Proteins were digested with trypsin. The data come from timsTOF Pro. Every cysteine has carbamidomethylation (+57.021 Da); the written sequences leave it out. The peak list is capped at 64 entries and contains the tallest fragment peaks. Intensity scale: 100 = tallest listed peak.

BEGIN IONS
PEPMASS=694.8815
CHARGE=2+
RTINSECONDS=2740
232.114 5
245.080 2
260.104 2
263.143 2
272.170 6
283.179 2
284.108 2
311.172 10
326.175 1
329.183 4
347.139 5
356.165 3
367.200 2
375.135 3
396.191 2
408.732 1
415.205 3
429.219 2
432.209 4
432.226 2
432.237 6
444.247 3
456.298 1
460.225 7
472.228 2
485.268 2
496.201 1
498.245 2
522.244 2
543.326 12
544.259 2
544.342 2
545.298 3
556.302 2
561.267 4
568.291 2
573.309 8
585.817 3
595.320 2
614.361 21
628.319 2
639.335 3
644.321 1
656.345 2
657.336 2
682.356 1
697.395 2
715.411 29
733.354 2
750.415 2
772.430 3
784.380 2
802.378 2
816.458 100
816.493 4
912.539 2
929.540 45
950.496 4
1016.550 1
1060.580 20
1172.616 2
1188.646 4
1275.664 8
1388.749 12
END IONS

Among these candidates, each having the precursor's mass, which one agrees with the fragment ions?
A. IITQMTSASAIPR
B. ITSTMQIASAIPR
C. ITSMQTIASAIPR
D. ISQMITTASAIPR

The answer is D.

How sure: 99%
Peak labels: y8 816.458; y9 929.540; y7 715.411; y6 614.361; y10 1060.580; y5 543.326; b3-H2O 311.172; y12 1275.664; b5 573.309; b4 460.225; y2 272.170; SQM internal 347.139; b3 329.183; y11 1188.646; y11-H2O++ 585.817; y7-H2O 697.395; a4 432.226; b6-NH3 657.336; b6-H2O 656.345; y8++ 408.732; y4 456.298